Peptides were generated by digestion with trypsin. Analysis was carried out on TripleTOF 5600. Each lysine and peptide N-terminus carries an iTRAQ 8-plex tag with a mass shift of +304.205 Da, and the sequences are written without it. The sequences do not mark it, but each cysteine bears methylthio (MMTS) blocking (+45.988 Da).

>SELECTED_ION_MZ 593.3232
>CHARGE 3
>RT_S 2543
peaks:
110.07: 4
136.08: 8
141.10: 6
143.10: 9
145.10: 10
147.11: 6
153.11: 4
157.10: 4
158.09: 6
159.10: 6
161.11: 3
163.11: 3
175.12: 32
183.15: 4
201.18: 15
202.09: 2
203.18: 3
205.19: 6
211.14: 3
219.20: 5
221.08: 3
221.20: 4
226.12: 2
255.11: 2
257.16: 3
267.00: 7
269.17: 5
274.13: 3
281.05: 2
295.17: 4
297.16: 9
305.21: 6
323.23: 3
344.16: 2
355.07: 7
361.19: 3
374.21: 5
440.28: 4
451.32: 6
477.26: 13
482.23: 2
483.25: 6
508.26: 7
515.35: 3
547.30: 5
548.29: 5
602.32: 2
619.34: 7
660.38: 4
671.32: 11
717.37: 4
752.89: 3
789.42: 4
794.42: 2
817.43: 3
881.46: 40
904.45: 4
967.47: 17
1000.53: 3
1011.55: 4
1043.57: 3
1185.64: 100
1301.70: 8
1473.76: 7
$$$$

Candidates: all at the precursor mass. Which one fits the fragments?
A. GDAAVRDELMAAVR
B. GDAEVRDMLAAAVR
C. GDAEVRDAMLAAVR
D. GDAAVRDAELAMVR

GDAAVRDELMAAVR, candidate A.

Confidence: 99%
Labelled peaks:
158.09 y1-NH3
175.12 y1
257.16 y2-NH3
305.21 cleaved tag
477.26 b2
547.30 y5
548.29 b3
619.34 b4
660.38 y6
717.37 b11++
752.89 b12++
789.42 y7
904.45 y8
1301.70 y12